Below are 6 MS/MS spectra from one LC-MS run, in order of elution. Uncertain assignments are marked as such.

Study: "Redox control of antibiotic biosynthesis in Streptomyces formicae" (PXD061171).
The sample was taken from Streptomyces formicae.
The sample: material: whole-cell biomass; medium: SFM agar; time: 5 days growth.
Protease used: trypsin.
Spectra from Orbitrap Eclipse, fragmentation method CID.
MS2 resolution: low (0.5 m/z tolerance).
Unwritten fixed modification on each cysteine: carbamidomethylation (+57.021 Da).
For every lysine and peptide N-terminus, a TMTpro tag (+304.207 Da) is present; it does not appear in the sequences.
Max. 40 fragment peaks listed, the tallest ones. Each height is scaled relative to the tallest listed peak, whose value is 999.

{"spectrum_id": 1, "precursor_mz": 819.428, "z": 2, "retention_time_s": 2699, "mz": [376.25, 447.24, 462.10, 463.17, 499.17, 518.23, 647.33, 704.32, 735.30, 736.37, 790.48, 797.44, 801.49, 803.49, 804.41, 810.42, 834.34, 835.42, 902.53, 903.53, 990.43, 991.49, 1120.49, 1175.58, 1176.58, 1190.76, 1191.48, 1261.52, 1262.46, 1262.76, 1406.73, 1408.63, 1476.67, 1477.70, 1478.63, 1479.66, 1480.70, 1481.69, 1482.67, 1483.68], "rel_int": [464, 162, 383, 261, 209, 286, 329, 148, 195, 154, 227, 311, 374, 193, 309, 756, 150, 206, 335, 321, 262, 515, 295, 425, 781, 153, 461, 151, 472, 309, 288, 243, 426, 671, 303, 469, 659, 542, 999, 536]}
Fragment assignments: 462.10 -> y4 | 735.30 -> y7 | 834.34 -> y8 | 990.43 -> y10 | 1261.52 -> y13 | 376.25 -> b1 | 447.24 -> b2 | 518.23 -> b3 | 647.33 -> b4 | 704.32 -> b5 | 803.49 -> b6 | 902.53 -> b7 | 1175.58 -> b10
Best match: AAAEGVVGTDTEGR selected as M+1
Estimated probability: 0.99

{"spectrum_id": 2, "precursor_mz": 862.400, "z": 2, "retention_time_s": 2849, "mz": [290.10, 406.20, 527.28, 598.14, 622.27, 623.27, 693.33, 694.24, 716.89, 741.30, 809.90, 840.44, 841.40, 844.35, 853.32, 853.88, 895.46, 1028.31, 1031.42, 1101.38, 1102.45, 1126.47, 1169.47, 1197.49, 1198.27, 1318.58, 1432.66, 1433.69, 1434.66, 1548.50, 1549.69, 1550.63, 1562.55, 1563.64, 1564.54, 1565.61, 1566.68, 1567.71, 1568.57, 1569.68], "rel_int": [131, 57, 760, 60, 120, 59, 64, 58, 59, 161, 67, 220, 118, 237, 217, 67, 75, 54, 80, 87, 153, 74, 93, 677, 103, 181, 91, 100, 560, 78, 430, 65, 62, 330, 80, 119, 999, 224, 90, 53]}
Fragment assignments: 290.10 -> y2 | 1101.38 -> y10 | 406.20 -> b1 | 622.27 -> b3 | 693.33 -> b4 | 840.44 -> b5 | 1318.58 -> b10 | 1433.69 -> b11 | 1548.50 -> b12 | 853.88 -> precursor-NH3(2+) | 623.27 -> b3 iso1 | 841.40 -> b5 iso1
Best match: TSEAFGSNGYDDR selected as M+1
Estimated probability: 0.80
Next best: TSEAFGSN(+0.98)GYDDR, probability 0.05

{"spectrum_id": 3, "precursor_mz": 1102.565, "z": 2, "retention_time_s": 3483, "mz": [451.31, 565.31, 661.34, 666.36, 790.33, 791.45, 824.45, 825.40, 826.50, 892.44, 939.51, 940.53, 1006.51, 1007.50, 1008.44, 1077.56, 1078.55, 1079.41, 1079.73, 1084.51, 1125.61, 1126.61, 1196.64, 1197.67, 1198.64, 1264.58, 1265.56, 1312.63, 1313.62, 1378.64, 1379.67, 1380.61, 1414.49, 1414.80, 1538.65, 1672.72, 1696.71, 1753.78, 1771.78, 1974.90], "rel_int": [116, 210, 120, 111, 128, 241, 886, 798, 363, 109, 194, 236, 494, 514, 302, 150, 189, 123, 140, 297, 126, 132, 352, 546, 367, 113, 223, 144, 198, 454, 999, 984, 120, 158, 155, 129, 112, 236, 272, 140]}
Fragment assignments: 451.31 -> y1 | 565.31 -> y3 | 666.36 -> y4 | 824.45 -> y6 | 939.51 -> y7 | 1125.61 -> y8 | 1196.64 -> y9 | 661.34 -> b3 | 790.33 -> b4 | 1006.51 -> b6 | 1077.56 -> b7 | 1378.64 -> b9
Best match: QVEETDAWDGTTGGK selected as M+2
Estimated probability: 0.99

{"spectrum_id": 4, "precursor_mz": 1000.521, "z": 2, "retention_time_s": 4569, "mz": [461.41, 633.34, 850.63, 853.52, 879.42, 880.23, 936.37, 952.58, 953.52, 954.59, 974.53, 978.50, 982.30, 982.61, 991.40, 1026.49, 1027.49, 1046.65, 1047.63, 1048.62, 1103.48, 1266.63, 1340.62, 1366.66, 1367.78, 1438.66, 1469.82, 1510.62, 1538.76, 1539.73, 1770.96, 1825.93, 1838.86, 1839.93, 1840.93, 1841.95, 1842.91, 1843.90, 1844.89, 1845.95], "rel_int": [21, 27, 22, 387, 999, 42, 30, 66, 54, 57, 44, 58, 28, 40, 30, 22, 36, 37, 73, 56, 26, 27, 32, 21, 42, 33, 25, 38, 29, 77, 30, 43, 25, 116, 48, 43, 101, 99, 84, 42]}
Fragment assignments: nothing assigned
Best match: unassigned

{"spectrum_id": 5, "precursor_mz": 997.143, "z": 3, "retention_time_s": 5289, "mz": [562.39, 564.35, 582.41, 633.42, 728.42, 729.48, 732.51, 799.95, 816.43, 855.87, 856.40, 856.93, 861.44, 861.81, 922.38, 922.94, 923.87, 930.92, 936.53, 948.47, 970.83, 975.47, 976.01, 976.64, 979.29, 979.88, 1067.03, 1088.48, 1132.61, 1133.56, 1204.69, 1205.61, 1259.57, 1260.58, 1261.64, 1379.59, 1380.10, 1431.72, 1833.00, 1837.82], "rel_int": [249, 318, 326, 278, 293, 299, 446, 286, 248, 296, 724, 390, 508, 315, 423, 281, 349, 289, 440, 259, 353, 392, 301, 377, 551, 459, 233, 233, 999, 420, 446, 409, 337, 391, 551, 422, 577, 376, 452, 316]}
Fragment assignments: 732.51 -> y6 | 861.44 -> y7 | 1260.58 -> y12 | 564.35 -> b2 | 1204.69 -> b8 | 922.38 -> b14(2+) | 1379.59 -> b22(2+) | 855.87 -> b12-H2O(2+) | 633.42 -> a3 | 1205.61 -> b8 iso1
Best match: VCPDLDTVM(+15.99)YTLGGGIN(+0.98)EEQGWGR selected as M+1
Estimated probability: 0.65
Next best: VCPDLDTVM(+15.99)YTLGGGINEEQGWGR selected as M+2, probability 0.20

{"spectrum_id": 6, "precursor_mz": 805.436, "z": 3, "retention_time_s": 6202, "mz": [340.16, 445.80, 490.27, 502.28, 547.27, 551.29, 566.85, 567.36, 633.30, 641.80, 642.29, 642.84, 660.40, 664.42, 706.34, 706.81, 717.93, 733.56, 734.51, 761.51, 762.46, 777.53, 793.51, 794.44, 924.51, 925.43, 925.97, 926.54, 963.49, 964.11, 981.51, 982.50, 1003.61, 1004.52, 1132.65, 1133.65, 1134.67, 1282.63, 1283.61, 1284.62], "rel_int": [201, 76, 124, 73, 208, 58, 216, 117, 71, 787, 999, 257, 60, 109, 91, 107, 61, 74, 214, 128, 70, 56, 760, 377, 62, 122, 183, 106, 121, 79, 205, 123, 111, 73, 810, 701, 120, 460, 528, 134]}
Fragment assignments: 490.27 -> y4 | 547.27 -> y5 | 660.40 -> y6 | 761.51 -> y7 | 924.51 -> y8 | 981.51 -> y9 | 1282.63 -> y12 | 642.29 -> y12(2+) | 706.81 -> y13(2+) | 551.29 -> b2 | 664.42 -> b3 | 793.51 -> b4 | 445.80 -> b5(2+) | 1003.61 -> b6 | 502.28 -> b6(2+) | 1132.65 -> b7 | 566.85 -> b7(2+) | 925.43 -> b14-H2O(2+) | 963.49 -> b15(2+) or y9-H2O | 762.46 -> y7 iso1 | 794.44 -> b4 iso1 | 982.50 -> y9 iso1 | 1004.52 -> b6 iso1 | 1133.65 -> b7 iso1
Best match: FVIEPLEPGFGYTLGN(+0.98)SLR
Estimated probability: 0.90